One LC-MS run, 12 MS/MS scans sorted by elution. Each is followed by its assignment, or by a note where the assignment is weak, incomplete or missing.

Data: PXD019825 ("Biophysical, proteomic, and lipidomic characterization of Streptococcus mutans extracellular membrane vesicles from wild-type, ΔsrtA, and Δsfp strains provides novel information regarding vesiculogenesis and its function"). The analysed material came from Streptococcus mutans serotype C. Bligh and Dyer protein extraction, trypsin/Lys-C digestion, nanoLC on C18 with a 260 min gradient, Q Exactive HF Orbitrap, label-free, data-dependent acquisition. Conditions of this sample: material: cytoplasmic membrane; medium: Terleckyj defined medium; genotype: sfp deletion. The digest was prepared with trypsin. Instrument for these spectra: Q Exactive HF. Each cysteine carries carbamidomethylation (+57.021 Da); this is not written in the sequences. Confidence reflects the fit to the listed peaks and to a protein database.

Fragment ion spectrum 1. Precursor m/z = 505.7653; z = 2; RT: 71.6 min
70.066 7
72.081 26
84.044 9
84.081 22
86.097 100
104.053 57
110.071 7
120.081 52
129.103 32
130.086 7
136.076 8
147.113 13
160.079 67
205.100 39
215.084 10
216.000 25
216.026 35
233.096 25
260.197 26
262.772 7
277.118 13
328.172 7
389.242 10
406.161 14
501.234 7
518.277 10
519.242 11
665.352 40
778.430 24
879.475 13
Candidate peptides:
1. MTIFEELK (prob. 99%)
PTMs: none | Formula: C46H75N9O14S | Error: +0.6 ppm | Protein match: Tyrosine--tRNA ligase (tyrS, Q8DS44) | Measured neutral mass: 1009.516 Da
Annotation: 84.044 (imm E-H2O), 84.081 (imm K-NH3), 86.097 (imm L/I), 104.053 (imm M), 120.081 (imm F), 129.103 (y1-H2O), 130.086 (y1-NH3), 147.113 (y1), 205.100 (a2), 215.084 (b2-H2O), 233.096 (b2), 260.197 (y2), 277.118 (int FE), 328.172 (b3-H2O), 389.242 (y3), 406.161 (int FEE), 518.277 (y4), 519.242 (int IFEE), 665.352 (y5), 778.430 (y6), 879.475 (y7)

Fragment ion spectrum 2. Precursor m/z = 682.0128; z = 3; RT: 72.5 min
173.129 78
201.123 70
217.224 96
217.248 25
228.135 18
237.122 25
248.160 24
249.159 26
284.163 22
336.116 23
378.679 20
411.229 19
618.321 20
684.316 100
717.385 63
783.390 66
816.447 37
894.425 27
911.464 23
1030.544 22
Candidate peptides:
1. SITYQPSGSIVQVTGDYTK (prob. 90%)
PTMs: none | Formula: C90H142N22O32 | Error: +0.3 ppm | Protein match: ATP-dependent zinc metalloprotease FtsH (ftsH, A0AAX1K1F0) | Measured neutral mass: 2043.017 Da
Annotation: 173.129 (a2), 201.123 (b2), 228.135 (int VQ), 248.160 (y2), 284.163 (b3-H2O), 336.116 (int GDY), 411.229 (y3), 684.316 (y6), 783.390 (y7), 894.425 (y8-NH3), 911.464 (y8)

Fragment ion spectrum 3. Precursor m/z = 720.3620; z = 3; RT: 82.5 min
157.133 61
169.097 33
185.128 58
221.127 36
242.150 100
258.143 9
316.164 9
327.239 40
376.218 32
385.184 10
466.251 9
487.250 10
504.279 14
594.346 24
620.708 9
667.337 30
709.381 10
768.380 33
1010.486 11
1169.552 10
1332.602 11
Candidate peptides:
1. ALGLPAFSAYSANQTYQTQK (prob. 90%)
PTMs: none | Formula: C97H147N25O31 | Error: -2.5 ppm | Protein match: LTA synthase family protein (IGS65_004215, A0AAX1K4M8) | Measured neutral mass: 2158.064 Da
Annotation: 157.133 (a2), 169.097 (int PA), 185.128 (b2), 242.150 (b3), 258.143 (y2-NH3), 316.164 (int PAF), 376.218 (y3), 487.250 (y4-NH3), 504.279 (y4), 667.337 (y5), 768.380 (y6), 1010.486 (y8)

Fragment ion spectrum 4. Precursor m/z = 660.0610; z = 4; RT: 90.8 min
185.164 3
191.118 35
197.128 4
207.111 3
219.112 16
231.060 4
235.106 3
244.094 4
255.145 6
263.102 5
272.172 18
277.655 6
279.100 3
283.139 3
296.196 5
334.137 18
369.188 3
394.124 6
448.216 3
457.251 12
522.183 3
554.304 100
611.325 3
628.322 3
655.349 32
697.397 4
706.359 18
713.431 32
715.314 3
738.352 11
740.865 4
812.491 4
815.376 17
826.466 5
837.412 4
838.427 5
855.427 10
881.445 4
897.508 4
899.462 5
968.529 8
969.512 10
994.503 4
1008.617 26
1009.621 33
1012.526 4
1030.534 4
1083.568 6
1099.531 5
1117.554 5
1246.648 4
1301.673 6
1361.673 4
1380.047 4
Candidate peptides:
1. AFDAAVDRLASLAYDDQCTPANPR (prob. 90%)
PTMs: only the fixed ones | Formula: C112H173N33O39S | Error: -5.3 ppm | Protein match: Aldehyde-alcohol dehydrogenase (adhE, A0AAX1K2M4) | Measured neutral mass: 2636.215 Da
Annotation: 191.118 (a2), 207.111 (int AY-CO), 219.112 (b2), 231.060 (int DD), 235.106 (int AY), 244.094 (int DQ), 255.145 (y2-NH3), 263.102 (int FD), 272.172 (y2), 277.655 (y5++), 283.139 (int PAN), 334.137 (b3), 369.188 (y3-NH3), 394.124 (int YDD), 457.251 (y4), 522.183 (int YDDQ), 554.304 (y5), 655.349 (y6), 815.376 (y7), 1012.526 (b10-H2O), 1030.534 (b10), 1117.554 (b11), 1301.673 (b13)

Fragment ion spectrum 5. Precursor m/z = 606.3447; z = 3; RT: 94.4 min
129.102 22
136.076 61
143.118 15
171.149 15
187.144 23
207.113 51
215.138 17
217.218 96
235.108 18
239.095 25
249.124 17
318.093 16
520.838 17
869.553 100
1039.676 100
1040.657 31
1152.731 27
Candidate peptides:
1. FSDSDLIGLPIRVTVGK (prob. 90%)
PTMs: none | Formula: C82H137N21O25 | Error: +1.6 ppm | Protein match: Proline--tRNA ligase (proS, Q8DSJ9) | Measured neutral mass: 1816.012 Da
Annotation: 129.102 (y1-H2O), 207.113 (a2), 235.108 (b2), 318.093 (int DSD), 869.553 (y8), 1039.676 (y10), 1152.731 (y11)

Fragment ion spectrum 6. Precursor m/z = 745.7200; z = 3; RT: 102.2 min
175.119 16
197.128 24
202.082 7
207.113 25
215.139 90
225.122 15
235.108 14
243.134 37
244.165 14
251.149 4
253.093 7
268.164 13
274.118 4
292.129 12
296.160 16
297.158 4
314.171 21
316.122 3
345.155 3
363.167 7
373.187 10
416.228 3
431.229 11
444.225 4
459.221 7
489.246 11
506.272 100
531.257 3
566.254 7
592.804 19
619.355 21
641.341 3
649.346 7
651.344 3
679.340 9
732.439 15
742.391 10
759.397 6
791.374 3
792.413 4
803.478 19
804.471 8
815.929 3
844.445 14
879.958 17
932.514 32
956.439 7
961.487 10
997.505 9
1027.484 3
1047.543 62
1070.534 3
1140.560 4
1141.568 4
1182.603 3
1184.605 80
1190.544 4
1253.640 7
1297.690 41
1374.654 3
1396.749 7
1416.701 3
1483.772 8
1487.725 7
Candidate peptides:
1. ELAYAGFSVLHDEALIPAYR (prob. 99%)
PTMs: none | Formula: C104H155N25O30 | Error: +0.4 ppm | Protein match: Aspartokinase (IGS65_000050, A0AAX1K2Q1) | Measured neutral mass: 2234.138 Da
Annotation: 175.119 (y1), 207.113 (int AY-CO), 215.139 (a2), 225.122 (b2-H2O), 235.108 (int AY), 243.134 (b2), 251.149 (int LH), 253.093 (int HD), 292.129 (int YAG), 296.160 (b3-H2O), 314.171 (b3), 363.167 (int AYAG), 459.221 (b4-H2O), 489.246 (y4-NH3), 506.272 (y4), 592.804 (y10++), 619.355 (y5), 649.346 (y11++), 732.439 (y6), 742.391 (y13++), 803.478 (y7), 815.929 (y14++), 844.445 (y15++), 879.958 (y16++), 932.514 (y8), 961.487 (y17++), 1047.543 (y9), 1184.605 (y10), 1297.690 (y11), 1396.749 (y12), 1483.772 (y13)

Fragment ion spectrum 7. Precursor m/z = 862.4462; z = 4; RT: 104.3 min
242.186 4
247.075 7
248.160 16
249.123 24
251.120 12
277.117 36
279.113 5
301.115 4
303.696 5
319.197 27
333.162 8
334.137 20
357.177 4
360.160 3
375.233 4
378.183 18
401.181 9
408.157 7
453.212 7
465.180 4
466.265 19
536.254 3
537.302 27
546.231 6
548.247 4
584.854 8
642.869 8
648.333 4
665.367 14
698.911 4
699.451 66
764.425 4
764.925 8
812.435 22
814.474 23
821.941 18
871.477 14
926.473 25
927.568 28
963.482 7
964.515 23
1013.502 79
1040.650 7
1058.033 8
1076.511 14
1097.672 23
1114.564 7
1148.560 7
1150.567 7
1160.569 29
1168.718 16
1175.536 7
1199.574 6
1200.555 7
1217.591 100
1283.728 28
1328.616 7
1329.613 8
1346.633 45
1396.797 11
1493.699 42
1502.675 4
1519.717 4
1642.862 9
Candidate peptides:
1. LKNSSAGTGFNAANGEWVDMIDAGIIDPVKVTR (prob. 90%)
PTMs: none | Formula: C150H240N42O49S | Error: +7.4 ppm | Protein match: Chaperonin GroEL (groEL, Q8CWW6) | Measured neutral mass: 3445.756 Da
Annotation: 242.186 (b2), 301.115 (int NGE), 357.177 (int IDAG), 360.160 (int DMI), 375.233 (y3), 401.181 (int WVD), 584.854 (y11++), 698.911 (y13++), 699.451 (y6), 764.425 (y14++), 814.474 (y7), 821.941 (y15++), 871.477 (y16++), 927.568 (y8), 963.482 (b10), 964.515 (y17++), 1040.650 (y9), 1097.672 (y10), 1114.564 (y20++), 1148.560 (b12), 1168.718 (y11), 1175.536 (b23++), 1283.728 (y12), 1396.797 (y13), 1502.675 (b16-NH3), 1519.717 (b16), 1642.862 (y15)
Further peaks fit a co-eluting peptide: VMFEGFSNFQAFATK, 2+, precursor 862.41. Ions: 248.160 (y2), 319.197 (y3), 378.183 (b3), 466.265 (y4), 537.302 (y5), 926.473 (y8), 1013.502 (y9), 1160.569 (y10), 1217.591 (y11), 1346.633 (y12), 1493.699 (y13)

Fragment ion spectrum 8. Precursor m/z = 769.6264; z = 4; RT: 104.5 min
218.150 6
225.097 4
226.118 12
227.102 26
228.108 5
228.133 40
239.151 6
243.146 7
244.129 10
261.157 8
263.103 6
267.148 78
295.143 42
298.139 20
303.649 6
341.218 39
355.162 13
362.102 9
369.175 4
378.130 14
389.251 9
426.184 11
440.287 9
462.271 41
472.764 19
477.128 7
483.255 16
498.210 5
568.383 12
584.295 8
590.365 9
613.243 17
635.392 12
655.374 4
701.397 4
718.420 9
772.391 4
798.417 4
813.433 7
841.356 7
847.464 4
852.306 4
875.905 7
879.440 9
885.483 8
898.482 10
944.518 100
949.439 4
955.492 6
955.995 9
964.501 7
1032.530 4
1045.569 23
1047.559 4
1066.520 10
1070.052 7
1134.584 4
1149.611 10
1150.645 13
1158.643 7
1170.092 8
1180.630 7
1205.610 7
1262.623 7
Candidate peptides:
1. FFMVDKQGLLFDDMDDLTPEQKPFAK (prob. 90%)
PTMs: none | Formula: C141H211N31O42S2 | Error: -0.1 ppm | Protein match: Malolactic enzyme (IGS65_008360, A0AAX1K1Q5) | Measured neutral mass: 3074.476 Da
Annotation: 218.150 (y2), 227.102 (int PE), 244.129 (int DK), 261.157 (int LF), 263.103 (int FD), 267.148 (a2), 295.143 (b2), 355.162 (int PEQ), 362.102 (int DDM), 378.130 (int FDD), 426.184 (b3), 462.271 (y4), 472.764 (y8++), 477.128 (int DDMD), 483.255 (int PEQK), 590.365 (y5), 701.397 (y6-NH3), 718.420 (y6), 847.464 (y7), 944.518 (y8), 1045.569 (y9), 1158.643 (y10)

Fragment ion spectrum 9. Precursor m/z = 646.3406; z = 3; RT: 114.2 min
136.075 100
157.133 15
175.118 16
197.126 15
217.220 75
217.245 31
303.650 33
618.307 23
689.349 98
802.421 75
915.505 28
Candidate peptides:
1. AAIDNGGLFYLIADENIK (prob. 60%)
Measured neutral mass: 1936.000 Da
Annotation: 136.075 (imm Y), 618.307 (y5), 689.349 (y6), 802.421 (y7), 915.505 (y8)

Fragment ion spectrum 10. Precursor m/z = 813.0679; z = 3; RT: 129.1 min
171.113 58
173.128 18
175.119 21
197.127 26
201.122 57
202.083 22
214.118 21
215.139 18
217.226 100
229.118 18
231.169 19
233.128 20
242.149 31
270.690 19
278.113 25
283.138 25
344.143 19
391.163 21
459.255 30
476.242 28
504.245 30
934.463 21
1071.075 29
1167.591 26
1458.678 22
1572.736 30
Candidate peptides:
1. LGAFDPGYINLHGNESLYNMLV (prob. 60%)
Measured neutral mass: 2436.182 Da
Annotation: 171.113 (b2), 231.169 (y2), 242.149 (b3), 504.245 (b5), 934.463 (b9)

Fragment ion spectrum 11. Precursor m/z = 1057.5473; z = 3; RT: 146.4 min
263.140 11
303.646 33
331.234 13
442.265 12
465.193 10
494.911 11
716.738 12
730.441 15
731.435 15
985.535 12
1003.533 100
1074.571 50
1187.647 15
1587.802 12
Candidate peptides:
1. MIKITFPDGAVREFEIGTTTSEIAESISK (prob. 60%)
2. VYATYTQEQVDKIVAAMALAGSEASLQLAK via the M+1 peak (prob. 15%)
Measured neutral mass: 3169.620 Da
Annotation for the leading candidate: 985.535 (b9-H2O), 1003.533 (b9), 1074.571 (b10)

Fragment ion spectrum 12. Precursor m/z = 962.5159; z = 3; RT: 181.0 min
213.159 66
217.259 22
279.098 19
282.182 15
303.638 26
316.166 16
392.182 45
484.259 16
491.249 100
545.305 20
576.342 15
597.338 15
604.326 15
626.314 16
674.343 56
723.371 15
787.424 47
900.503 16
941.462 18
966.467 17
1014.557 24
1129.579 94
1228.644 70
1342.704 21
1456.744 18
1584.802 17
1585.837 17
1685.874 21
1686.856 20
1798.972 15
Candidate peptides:
1. VIYDIPAFPAITGADLVDNLIEQLER (prob. 99%)
PTMs: none | Formula: C132H209N31O41 | Error: +1.3 ppm | Protein match: Ferredoxin--NADP reductase (SMU_869, Q8DUN5) | Measured neutral mass: 2884.526 Da
Annotation: 213.159 (b2), 279.098 (int YD), 282.182 (int IPA), 316.166 (int PAF), 392.182 (int IYD), 491.249 (b4), 545.305 (y4), 597.338 (int PAFPAI), 604.326 (b5), 674.343 (y5), 787.424 (y6), 900.503 (y7), 1014.557 (y8), 1129.579 (y9), 1228.644 (y10), 1456.744 (y12), 1584.802 (y14), 1685.874 (y15), 1798.972 (y16)